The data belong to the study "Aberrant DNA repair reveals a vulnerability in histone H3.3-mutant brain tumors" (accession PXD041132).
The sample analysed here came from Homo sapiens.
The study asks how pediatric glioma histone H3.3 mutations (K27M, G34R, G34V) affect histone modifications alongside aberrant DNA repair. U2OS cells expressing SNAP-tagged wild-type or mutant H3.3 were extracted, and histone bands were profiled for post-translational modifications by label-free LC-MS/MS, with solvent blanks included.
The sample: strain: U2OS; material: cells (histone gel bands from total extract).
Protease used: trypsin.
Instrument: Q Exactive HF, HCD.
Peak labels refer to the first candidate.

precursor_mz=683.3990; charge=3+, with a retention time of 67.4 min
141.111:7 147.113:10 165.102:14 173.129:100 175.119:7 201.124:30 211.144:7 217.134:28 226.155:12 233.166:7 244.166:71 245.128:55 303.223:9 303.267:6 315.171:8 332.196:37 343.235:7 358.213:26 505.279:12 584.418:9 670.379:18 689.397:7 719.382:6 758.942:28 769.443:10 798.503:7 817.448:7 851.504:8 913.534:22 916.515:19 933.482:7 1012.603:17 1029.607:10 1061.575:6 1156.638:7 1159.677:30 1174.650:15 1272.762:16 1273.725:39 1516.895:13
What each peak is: [(147.113, "y1"), (244.166, "y2"), (343.235, "y3"), (584.418, "y5"), (798.503, "y7"), (913.534, "y8"), (1012.603, "y9"), (1159.677, "y10"), (1272.762, "y11"), (1516.895, "y13"), (758.942, "y13++"), (201.124, "b2"), (226.155, "y2-H2O"), (173.129, "a2"), (217.134, "int(PF-CO)"), (245.128, "int(PF)"), (332.196, "int(FK[Propionyl])"), (358.213, "int(PFI)"), (505.279, "int(PFIF)"), (719.382, "int(PFIFVD)")]
Best hit: SIFK[Propionyl]PFIFVDDVKLVPK
Match confidence: 90%
Modified residues: propionylation on K4 | Molecular formula: C102H158N20O24 | Calculated monoisotopic mass: 2047.1758 Da | Precursor error: -0.3 ppm | Bond coverage: 11 of 16 | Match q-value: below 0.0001 | Organism: Homo sapiens | Observed mass: 2047.175 Da